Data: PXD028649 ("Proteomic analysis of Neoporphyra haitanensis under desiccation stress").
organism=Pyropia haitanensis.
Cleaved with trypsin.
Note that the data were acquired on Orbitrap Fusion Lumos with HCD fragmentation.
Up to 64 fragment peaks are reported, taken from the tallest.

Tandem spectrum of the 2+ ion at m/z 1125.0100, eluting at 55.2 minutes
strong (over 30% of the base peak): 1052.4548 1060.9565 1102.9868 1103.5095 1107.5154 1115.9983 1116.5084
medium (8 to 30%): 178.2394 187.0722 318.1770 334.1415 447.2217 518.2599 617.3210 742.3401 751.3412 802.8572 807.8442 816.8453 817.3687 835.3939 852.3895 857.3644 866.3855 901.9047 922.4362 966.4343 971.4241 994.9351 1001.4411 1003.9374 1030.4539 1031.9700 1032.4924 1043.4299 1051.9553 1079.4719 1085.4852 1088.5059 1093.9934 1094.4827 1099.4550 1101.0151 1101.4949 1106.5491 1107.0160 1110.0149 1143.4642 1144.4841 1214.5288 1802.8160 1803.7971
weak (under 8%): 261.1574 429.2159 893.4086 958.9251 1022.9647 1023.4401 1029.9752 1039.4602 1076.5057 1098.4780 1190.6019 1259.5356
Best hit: GEFLSNTQLDALSSMVAEGNK plus a calcium ion in place of two protons (+37.947 Da), site not determined (0.90)
Fragment annotation: b2+ at 187.0722, y2+ at 261.1574, y3+ at 318.1770, b3+ at 334.1415, b4-H2O+ at 429.2159, b4+ at 447.2217, y5+ at 518.2599, y6+ at 617.3210, y8+ at 835.3939, y17++ at 901.9047, y9+ at 922.4362, y19-H2O++ at 1022.9647, y19++ at 1031.9700, y11+ at 1106.5491, precursor-H2O++ at 1115.9983, precursor-NH3++ at 1116.5084, b10+ at 1143.4642, y12+ at 1259.5356, b17+ at 1802.8160